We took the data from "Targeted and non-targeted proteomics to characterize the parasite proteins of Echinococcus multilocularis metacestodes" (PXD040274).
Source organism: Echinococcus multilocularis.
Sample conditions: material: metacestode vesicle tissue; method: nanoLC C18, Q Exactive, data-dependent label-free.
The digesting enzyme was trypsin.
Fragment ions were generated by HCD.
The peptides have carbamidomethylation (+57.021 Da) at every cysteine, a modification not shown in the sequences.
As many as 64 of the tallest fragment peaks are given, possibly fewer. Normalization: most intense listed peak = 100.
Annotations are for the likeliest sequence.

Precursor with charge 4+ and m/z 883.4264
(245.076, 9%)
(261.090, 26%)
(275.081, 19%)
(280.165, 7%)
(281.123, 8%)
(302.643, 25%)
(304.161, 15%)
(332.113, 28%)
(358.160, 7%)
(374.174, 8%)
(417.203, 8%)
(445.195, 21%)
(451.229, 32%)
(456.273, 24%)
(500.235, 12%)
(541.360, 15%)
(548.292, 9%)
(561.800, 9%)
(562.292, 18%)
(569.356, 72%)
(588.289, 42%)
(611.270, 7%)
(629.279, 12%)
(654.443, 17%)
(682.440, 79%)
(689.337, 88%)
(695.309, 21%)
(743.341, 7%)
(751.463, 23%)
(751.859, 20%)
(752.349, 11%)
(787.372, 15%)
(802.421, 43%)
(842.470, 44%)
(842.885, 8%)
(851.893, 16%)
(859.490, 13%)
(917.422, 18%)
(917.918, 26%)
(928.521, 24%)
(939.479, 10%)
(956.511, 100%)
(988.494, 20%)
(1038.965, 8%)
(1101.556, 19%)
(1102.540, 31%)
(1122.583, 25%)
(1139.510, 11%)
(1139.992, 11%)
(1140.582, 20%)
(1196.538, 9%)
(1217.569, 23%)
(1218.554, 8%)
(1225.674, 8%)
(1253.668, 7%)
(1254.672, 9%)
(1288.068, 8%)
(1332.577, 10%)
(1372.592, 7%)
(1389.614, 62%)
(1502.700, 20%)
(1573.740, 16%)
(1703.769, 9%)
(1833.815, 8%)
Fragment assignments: 304.16 y2 +ER; 451.23 y3 +F; 588.29 y4 +H; 689.34 y5 +T; 802.42 y6 +I; 988.49 y7 +W; 1102.54 y8 +N; 1217.57 y9 +D; 1389.61 y11 +GD; 695.31 y11++; 1502.70 y12 +L; 751.86 y12++; 1573.74 y13 +A; 787.37 y13++; 851.89 y14++ +E; 1833.82 y15 +M; 917.42 y15++; 1139.51 y19++; 456.27 b3 +RWL; 569.36 b4 +L; 682.44 b5 +L; 842.47 b6 +C; 956.51 b7 +N; 1253.67 b10 +PSL; 1372.59 y11-NH3; 743.34 y12-NH3++; 842.89 y14-H2O++; 939.48 b7-NH3; 1122.58 b9-H2O; 561.80 b9-H2O++; 562.29 b9-NH3++; 541.36 a4; 654.44 a5; 928.52 a7; 245.08 internal DE; 261.09 internal ME; 275.08 internal CN; 358.16 internal DEI; 374.17 internal EIM; 445.20 internal LSDE; 500.24 internal PSLSD; 629.28 internal PSLSDE; 917.92 y15++ iso1; 1254.67 b10 iso1
Top hit: RWLLLCNPSLSDEIMEALGDDNWITHFER
How sure: high, 99%
Modifications: only the fixed ones | Monoisotopic mass: 3529.6759 Da | Precursor mass error: +0.2 ppm | Bonds covered: 19 of 28 | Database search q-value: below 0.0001 | Protein match: Alpha-1,4 glucan phosphorylase (EmuJ_000501600, A0A068Y3L6) | Position in protein: 487-515 | Protein's organism: Echinococcus multilocularis